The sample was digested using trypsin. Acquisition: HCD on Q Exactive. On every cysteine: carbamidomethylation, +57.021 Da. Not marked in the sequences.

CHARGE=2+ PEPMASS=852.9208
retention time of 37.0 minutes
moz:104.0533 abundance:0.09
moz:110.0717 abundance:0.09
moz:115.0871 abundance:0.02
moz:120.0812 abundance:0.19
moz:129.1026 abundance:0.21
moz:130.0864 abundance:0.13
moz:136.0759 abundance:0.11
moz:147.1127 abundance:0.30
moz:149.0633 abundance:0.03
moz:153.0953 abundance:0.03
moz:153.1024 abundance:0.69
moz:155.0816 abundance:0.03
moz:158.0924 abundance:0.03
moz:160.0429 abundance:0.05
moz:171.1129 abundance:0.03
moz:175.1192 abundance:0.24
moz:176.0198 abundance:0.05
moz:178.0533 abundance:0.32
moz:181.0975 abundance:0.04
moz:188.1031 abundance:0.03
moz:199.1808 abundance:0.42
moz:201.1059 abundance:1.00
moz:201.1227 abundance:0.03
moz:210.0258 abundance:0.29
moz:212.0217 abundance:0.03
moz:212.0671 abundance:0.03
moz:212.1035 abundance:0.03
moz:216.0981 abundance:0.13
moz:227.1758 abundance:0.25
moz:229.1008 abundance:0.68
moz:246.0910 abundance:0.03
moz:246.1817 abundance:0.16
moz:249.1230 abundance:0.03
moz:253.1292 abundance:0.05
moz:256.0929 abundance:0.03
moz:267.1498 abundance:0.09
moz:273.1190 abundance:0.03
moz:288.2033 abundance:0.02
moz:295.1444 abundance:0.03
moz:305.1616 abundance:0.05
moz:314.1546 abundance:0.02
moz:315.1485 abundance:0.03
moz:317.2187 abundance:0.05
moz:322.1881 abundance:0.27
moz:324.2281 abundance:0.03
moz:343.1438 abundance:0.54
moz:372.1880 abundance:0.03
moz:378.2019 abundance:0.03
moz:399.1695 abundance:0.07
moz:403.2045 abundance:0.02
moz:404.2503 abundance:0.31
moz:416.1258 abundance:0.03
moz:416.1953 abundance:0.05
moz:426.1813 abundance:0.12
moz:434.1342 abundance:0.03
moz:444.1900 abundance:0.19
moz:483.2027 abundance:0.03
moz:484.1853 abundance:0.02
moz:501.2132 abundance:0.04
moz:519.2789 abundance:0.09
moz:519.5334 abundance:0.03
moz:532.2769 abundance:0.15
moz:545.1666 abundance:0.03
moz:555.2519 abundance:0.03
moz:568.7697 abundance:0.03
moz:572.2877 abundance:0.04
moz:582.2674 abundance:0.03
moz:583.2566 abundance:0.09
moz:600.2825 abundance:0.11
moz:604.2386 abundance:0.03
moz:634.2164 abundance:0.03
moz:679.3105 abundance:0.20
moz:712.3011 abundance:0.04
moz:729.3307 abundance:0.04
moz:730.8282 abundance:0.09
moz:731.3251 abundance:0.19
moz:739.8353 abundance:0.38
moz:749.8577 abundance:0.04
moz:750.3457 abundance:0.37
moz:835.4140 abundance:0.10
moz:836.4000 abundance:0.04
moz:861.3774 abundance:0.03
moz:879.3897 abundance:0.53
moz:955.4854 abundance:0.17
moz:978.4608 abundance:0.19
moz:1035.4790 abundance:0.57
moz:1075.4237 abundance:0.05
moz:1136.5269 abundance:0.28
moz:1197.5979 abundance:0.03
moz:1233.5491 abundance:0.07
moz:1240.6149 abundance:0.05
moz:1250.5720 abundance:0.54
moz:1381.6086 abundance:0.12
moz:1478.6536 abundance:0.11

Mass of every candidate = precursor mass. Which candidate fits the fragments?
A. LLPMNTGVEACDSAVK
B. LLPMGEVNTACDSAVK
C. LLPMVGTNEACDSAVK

Option A. b and y ions matched: 19 for A, 14 for B and 15 for C.

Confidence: 0.99
Fragment assignments: 147.11 (y_1 +K) | 246.18 (y_2 +V) | 317.22 (y_3 +A) | 404.25 (y_4 +S) | 519.28 (y_5 +D) | 679.31 (y_6 +C) | 750.35 (y_7 +A) | 879.39 (y_8 +E) | 978.46 (y_9 +V) | 1035.48 (y_10 +G) | 1136.53 (y_11 +T) | 568.77 (y_11^2+) | 1250.57 (y_12 +N) | 1381.61 (y_13 +M) | 1478.65 (y_14 +P) | 739.84 (y_14^2+) | 227.18 (b_2 +LL) | 324.23 (b_3 +P) | 955.49 (b_9) | 129.10 (y_1-H2O) | 130.09 (y_1-NH3) | 861.38 (y_8-H2O) | 1233.55 (y_12-NH3) | 730.83 (y_14-H2O^2+) | 731.33 (y_14-NH3^2+) | 199.18 (a_2) | 171.11 (int. AV) | 188.10 (int. NT-CO) | 201.11 (int. PM-CO) | 216.10 (int. NT) | 229.10 (int. PM) | 246.09 (int. MN) | 273.12 (int. NTG) | 343.14 (int. PMN) | 372.19 (int. NTGV) | 434.13 (int. ACDS) | 444.19 (int. PMNT) | 501.21 (int. PMNTG) | 600.28 (int. PMNTGV) | 104.05 (imm. M)